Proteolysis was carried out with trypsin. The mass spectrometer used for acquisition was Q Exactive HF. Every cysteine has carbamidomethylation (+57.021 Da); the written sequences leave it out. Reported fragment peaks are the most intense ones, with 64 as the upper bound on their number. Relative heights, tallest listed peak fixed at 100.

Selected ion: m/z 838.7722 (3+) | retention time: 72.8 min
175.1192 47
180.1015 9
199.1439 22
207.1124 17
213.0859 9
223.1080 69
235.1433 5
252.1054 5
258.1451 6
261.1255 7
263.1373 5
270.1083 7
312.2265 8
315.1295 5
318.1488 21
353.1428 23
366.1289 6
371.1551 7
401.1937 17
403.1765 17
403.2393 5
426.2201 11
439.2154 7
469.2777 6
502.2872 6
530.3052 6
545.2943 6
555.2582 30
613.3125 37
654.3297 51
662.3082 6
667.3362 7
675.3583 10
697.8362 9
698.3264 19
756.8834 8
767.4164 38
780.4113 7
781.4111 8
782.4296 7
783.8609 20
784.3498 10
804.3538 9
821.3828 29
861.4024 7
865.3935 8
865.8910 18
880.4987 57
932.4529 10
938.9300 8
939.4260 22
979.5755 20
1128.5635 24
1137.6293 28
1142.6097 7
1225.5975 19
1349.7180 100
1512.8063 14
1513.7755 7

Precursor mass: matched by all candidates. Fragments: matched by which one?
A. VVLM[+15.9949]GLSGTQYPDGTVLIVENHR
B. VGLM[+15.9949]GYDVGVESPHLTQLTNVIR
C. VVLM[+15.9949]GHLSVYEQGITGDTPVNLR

Answer A: VVLM[+15.9949]GLSGTQYPDGTVLIVENHR.

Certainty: almost certain
Annotation: y12 at 1349.7180, y7 at 880.4987, y5 at 654.3297, y1 at 175.1192, y6 at 767.4164, y4 at 555.2582, y10 at 1137.6293, b2 at 199.1439, internal-LM[+15.9949]G at 318.1488, y8 at 979.5755, y13 at 1512.8063, y3 at 426.2201, y12 2+ at 675.3583, internal-PD at 213.0859, b3 at 312.2265, y13 2+ at 756.8834, internal-PDG at 270.1083, internal-LM[+15.9949] at 261.1255, internal-PDGT at 371.1551, internal-GLS at 258.1451